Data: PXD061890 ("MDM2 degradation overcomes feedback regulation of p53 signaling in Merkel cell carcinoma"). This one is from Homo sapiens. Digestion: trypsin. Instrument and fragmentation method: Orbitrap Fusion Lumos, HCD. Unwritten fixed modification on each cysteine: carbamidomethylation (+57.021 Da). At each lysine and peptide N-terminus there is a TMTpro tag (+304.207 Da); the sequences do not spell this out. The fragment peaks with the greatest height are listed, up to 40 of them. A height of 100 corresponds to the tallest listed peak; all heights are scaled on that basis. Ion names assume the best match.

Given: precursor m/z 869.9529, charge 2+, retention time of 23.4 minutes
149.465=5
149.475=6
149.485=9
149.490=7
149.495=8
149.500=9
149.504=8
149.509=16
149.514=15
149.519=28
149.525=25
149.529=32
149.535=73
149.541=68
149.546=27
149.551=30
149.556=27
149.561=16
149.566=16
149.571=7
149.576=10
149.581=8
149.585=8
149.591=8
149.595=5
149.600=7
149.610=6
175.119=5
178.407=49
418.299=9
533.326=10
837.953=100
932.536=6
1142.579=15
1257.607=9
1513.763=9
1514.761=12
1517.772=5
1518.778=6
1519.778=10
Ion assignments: y1 +R at 175.119; b1 +I at 418.299; b2 +D at 533.326; y11-CH4SO at 1142.579; y12-CH4SO at 1257.607; parent-CH4SO^2 at 837.953
Putative peptide: IDAAEGVM[Oxidation]LNTER
Probability correct: 35%
Next best: other (65%)
Observed mass: 1737.891 Da